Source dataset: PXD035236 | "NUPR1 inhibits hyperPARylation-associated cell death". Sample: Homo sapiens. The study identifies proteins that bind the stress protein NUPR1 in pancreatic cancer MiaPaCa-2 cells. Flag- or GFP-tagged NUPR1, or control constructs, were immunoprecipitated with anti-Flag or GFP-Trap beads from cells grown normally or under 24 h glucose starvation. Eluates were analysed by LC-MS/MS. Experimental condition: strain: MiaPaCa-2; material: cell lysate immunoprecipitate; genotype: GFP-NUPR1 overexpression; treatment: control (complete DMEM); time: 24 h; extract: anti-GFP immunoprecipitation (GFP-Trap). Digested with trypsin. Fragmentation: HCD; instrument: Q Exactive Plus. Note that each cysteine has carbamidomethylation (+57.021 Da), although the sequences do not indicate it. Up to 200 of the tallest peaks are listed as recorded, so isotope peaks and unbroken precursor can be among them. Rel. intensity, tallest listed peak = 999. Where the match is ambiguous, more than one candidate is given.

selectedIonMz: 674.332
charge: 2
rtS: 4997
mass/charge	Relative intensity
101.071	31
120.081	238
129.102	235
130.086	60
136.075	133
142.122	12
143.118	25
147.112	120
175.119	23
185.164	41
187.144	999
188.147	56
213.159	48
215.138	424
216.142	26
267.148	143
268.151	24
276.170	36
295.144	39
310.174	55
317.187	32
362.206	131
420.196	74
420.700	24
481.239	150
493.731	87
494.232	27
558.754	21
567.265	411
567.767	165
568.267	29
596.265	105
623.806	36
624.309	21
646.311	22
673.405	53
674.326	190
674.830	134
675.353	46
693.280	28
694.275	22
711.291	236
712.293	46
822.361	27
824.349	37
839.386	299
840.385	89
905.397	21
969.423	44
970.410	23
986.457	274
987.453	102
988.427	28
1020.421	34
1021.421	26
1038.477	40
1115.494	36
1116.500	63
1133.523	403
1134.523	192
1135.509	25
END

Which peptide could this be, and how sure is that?
1) TIFFKDDGNYK | 99%

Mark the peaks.
147.112 (y1), 310.174 (y2), 481.239 (y4), 596.265 (y5), 711.291 (y6), 839.386 (y7), 420.196 (y7++), 986.457 (y8), 493.731 (y8++), 1133.523 (y9), 567.265 (y9++), 623.806 (y10++), 215.138 (b2), 362.206 (b3), 1038.477 (b9), 129.102 (y1-H2O), 130.086 (y1-NH3), 693.280 (y6-H2O), 822.361 (y7-NH3), 969.423 (y8-NH3), 1116.500 (y9-NH3), 558.754 (y9-NH3++), 187.144 (a2), 674.326 (p++), 267.148 (int FF-CO), 276.170 (int FK), 295.144 (int FF), 120.081 (Imm-F), 136.075 (Imm-Y), 188.147 (a2 isotope), 216.142 (b2 isotope), 268.151 (int FF-CO isotope), 420.700 (y7++ isotope), 494.232 (y8++ isotope), 567.767 (y9++ isotope), 568.267 (y9++ 2nd isotope), 624.309 (y10++ isotope), 674.830 (p++ isotope), 712.293 (y6 isotope), 840.385 (y7 isotope), 987.453 (y8 isotope), 1134.523 (y9 isotope)